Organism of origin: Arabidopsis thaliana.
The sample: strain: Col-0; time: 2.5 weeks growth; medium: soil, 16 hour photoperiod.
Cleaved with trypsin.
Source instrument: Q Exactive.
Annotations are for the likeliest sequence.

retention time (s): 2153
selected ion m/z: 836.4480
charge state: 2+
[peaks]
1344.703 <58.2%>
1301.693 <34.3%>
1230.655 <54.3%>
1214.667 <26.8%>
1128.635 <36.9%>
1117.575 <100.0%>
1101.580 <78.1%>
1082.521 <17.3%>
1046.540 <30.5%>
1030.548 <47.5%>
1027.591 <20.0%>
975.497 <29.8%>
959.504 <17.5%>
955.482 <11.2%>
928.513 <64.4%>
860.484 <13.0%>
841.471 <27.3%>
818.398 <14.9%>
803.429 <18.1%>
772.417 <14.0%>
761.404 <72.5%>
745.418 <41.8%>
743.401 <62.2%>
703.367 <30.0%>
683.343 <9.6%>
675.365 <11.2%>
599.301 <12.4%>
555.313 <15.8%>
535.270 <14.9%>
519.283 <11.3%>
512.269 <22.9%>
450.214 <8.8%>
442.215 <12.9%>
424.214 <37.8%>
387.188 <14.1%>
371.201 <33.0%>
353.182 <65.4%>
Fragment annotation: 535.270 = y5, 761.404 = y7, 975.497 = y9, 1046.540 = y10, 1117.575 = y11, 1230.655 = y12, 1301.693 = y13, 555.313 = b5, 743.401 = y7-18, 353.182 = b3-18, 424.214 = b4-18
What it could be:
1) EQLALAADVP(+15.99)LTAESK (70%)